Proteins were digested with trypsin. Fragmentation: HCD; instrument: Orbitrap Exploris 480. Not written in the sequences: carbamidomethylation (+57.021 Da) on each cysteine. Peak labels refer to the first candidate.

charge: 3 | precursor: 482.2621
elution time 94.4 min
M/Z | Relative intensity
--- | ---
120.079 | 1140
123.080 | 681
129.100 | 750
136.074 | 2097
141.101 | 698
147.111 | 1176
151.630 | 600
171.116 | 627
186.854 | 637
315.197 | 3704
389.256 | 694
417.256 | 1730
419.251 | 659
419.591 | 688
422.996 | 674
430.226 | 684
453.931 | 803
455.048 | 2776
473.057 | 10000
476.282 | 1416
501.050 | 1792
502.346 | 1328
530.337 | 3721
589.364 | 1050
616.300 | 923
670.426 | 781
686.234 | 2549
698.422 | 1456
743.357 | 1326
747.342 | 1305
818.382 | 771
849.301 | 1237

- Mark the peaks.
  - 120.079: F immonium
- 129.100: y1-H2O
- 147.111: y1
- 315.197: y3
- 389.256: a3
- 417.256: b3
- 430.226: y4
- 502.346: a4
- 530.337: b4
- 616.300: y5
- 698.422: b6
- 747.342: y6
- 818.382: y7

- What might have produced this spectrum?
  RFLLPAMWDPAK, firm, 99%

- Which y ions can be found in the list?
  y1, y3, y4, y5, y6 and y7.